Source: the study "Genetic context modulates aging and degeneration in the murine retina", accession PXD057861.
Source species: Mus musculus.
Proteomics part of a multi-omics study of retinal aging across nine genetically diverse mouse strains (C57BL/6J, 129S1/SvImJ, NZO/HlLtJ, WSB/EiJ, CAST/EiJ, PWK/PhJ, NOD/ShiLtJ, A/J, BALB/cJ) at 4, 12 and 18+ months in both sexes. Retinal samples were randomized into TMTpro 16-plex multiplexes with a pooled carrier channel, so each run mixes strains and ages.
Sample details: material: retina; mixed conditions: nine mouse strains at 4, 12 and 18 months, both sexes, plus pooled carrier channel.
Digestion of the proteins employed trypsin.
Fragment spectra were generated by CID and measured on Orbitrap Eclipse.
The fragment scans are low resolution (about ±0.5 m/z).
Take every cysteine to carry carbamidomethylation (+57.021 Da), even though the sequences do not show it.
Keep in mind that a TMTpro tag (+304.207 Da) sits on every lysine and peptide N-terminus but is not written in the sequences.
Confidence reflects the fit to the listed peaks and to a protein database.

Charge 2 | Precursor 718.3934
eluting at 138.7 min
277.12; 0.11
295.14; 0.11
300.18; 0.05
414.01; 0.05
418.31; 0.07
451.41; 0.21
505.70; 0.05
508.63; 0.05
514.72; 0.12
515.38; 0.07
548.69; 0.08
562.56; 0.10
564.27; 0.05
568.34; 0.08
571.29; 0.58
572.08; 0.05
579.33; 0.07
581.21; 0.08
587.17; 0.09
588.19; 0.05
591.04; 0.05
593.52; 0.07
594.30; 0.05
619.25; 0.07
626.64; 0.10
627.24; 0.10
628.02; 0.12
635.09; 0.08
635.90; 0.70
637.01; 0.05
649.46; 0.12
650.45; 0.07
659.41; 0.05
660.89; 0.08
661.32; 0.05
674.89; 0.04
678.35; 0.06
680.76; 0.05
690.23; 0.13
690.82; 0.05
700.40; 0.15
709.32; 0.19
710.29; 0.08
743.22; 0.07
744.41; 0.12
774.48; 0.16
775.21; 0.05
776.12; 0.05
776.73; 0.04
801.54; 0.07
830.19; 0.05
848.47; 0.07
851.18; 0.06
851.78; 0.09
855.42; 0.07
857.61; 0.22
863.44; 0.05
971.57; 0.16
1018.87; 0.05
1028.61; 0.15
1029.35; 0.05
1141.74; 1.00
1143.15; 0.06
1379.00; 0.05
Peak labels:
295.14,y2 +EF
579.33,y5 +NGI
855.42,y7 +YL
418.31,b1 +L
581.21,b2 +Y
744.41,b3 +Y
857.61,b4 +L
971.57,b5 +N
1028.61,b6 +G
1141.74,b7 +I
277.12,y2-H2O
709.32,p-H2O^2
Peptide candidates: {"LYYLNGIEF": "firm, 99%"}
Share of listed intensity explained: 32%
Backbone bonds with an ion: 7 of 8
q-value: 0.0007
From protein: Prenylcysteine oxidase 1 (Pcyox1, Q9CQF9)
Position in protein: 454-462
Taxon: Mus musculus
Cleavage: one end was not made by the enzyme
Order taken from the database: E8-F9